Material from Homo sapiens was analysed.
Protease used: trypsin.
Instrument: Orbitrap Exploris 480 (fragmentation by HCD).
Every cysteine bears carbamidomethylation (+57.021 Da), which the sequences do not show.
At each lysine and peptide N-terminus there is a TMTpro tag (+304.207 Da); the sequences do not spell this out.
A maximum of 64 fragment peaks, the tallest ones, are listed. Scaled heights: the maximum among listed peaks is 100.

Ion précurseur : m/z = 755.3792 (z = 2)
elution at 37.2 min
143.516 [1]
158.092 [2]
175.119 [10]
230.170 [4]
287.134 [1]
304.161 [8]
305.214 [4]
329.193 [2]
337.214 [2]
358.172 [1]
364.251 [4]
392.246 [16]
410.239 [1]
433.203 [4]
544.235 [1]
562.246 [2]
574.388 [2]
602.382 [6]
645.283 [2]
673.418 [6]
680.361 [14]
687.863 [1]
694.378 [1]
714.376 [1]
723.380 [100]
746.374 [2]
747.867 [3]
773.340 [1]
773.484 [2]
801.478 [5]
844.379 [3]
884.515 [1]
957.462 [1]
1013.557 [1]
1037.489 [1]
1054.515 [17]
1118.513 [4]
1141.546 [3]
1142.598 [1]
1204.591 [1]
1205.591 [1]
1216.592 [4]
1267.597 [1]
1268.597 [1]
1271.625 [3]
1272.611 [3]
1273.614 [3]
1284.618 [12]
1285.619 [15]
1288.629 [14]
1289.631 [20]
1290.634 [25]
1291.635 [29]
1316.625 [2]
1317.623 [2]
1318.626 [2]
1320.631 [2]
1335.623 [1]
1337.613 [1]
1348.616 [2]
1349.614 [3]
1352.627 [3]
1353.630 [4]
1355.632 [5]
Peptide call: SPLAQM(+15.99)EEER
Certainty: 0.99
Mods: oxidation on M6 | Error: -1.8 ppm | Backbone bonds with an ion: 8 of 9 | Protein match: Septin-7 (SEPTIN7, Q16181) | Precursor neutral mass: 1508.744 Da
Annotated peaks: 723.380 is p-64(2+), 1054.515 is y9-64, 392.246 is b1, 175.119 is y1, 304.161 is y2, 673.418 is b4, 602.382 is b3, 801.478 is b5, 1118.513 is y9, 433.203 is y3, 364.251 is a1, 305.214 is intact tag, 844.379 is y7-64, 746.374 is p-18(2+), 562.246 is y4, 574.388 is a3, 1318.626 is b9-18 M+1, 645.283 is y5-64, 1317.623 is b9-18, 773.484 is a5, 158.092 is y1-17, 1013.557 is b7-64, 544.235 is y4-18, 957.462 is y8-64, 773.340 is y6-64, 884.515 is b6-64, 287.134 is y2-17, 1142.598 is b8-64